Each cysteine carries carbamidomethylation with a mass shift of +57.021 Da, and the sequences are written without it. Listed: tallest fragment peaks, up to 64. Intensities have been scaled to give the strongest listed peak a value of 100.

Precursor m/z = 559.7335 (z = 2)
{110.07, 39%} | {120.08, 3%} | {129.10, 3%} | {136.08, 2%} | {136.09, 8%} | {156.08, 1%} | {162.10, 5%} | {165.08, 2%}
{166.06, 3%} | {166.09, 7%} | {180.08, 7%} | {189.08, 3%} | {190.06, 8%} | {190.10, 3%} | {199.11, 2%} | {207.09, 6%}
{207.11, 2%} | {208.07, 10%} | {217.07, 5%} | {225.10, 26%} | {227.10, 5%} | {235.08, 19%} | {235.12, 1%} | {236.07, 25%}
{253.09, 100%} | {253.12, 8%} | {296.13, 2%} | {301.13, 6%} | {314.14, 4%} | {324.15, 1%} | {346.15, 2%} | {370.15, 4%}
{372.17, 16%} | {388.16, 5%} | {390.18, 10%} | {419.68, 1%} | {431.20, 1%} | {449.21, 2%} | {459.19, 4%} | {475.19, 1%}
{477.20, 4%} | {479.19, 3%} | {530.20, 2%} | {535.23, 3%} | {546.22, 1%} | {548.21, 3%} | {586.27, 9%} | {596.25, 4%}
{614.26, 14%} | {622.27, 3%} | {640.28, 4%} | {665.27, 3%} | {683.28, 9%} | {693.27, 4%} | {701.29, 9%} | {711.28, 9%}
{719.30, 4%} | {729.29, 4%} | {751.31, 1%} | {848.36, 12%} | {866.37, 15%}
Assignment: DHPESYHSF
P(correct): 0.99
Formula: C50H63N13O17
Calculated mass: 1117.4465 Da
Source protein: Glucosamine-6-phosphate deaminase 1 (GNPDA1, P46926)
Order not shown by the fragments: D1-H2, P3-E4, S5-Y6
Peak identities:
{110.07, 39%} imm. H | {120.08, 3%} imm. F | {129.10, 3%} n/a | {136.08, 2%} imm. Y | {136.09, 8%} n/a | {156.08, 1%} n/a | {162.10, 5%} n/a | {165.08, 2%} n/a
{166.06, 3%} n/a | {166.09, 7%} y1 | {180.08, 7%} n/a | {189.08, 3%} n/a | {190.06, 8%} n/a | {190.10, 3%} n/a | {199.11, 2%} int. PE-CO | {207.09, 6%} n/a
{207.11, 2%} n/a | {208.07, 10%} n/a | {217.07, 5%} n/a | {225.10, 26%} a2 | {227.10, 5%} int. PE | {235.08, 19%} b2-H2O | {235.12, 1%} int. HP | {236.07, 25%} n/a
{253.09, 100%} b2 | {253.12, 8%} y2 | {296.13, 2%} int. PES-H2O | {301.13, 6%} int. YH | {314.14, 4%} int. PES | {324.15, 1%} n/a | {346.15, 2%} n/a | {370.15, 4%} int. SYH-H2O
{372.17, 16%} y3-H2O | {388.16, 5%} int. SYH | {390.18, 10%} y3 | {419.68, 1%} n/a | {431.20, 1%} n/a | {449.21, 2%} n/a | {459.19, 4%} n/a | {475.19, 1%} int. SYHS
{477.20, 4%} int. PESY | {479.19, 3%} b4 | {530.20, 2%} n/a | {535.23, 3%} y4-H2O | {546.22, 1%} n/a | {548.21, 3%} b5-H2O | {586.27, 9%} n/a | {596.25, 4%} n/a
{614.26, 14%} int. PESYH | {622.27, 3%} y5-H2O | {640.28, 4%} y5 | {665.27, 3%} n/a | {683.28, 9%} n/a | {693.27, 4%} n/a | {701.29, 9%} a6 | {711.28, 9%} b6-H2O
{719.30, 4%} n/a | {729.29, 4%} b6 | {751.31, 1%} y6-H2O | {848.36, 12%} y7-H2O | {866.37, 15%} y7

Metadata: The sample was obtained from Homo sapiens. Ions fragmented via HCD.